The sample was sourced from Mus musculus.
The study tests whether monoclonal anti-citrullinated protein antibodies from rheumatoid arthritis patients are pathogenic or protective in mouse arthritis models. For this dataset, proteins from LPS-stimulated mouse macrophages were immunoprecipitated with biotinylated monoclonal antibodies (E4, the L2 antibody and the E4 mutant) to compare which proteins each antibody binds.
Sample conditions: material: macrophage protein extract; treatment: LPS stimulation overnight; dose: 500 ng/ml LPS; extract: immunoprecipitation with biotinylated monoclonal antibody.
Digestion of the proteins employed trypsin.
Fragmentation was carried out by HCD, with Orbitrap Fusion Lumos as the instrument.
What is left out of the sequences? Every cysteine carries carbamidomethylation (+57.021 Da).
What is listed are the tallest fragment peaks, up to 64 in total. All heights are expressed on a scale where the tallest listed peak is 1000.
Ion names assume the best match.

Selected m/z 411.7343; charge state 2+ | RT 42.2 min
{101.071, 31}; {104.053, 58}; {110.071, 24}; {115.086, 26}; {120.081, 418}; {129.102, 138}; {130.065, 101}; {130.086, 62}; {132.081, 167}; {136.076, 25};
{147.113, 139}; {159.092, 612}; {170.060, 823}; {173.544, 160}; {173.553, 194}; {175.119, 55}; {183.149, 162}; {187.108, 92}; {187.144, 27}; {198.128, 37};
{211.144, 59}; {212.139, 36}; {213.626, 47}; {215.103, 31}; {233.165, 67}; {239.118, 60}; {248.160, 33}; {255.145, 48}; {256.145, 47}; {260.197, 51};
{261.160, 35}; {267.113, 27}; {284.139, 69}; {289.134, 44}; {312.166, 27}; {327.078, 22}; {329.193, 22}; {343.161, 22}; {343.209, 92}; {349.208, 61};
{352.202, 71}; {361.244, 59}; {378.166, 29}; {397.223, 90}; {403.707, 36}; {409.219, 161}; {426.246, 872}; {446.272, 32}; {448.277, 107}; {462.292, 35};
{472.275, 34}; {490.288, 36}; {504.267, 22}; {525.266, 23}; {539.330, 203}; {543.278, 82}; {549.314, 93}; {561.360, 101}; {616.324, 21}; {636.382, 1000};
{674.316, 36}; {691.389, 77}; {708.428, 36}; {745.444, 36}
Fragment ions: 159.092 Imm-W; 175.119 y(1); 183.149 internal PI-CO; 211.144 internal PI; 213.626 y(4)²⁺; 255.145 y(2)-NH3; 256.145 a(2); 284.139 b(2); 312.166 y(3)-NH3; 329.193 y(3); 397.223 b(3); 409.219 y(4)-NH3; 426.246 y(4); 539.330 y(5); 636.382 y(6)
Possible peptides:
1) WPIPGPR (99%)
Calculated mass: 821.4548 Da | Precursor error: -0.9 ppm | Share of listed intensity explained: 46% | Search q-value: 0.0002 | Taxon: Mus musculus | Observed mass: 821.454 Da | Order not shown by the fragments: G5-P6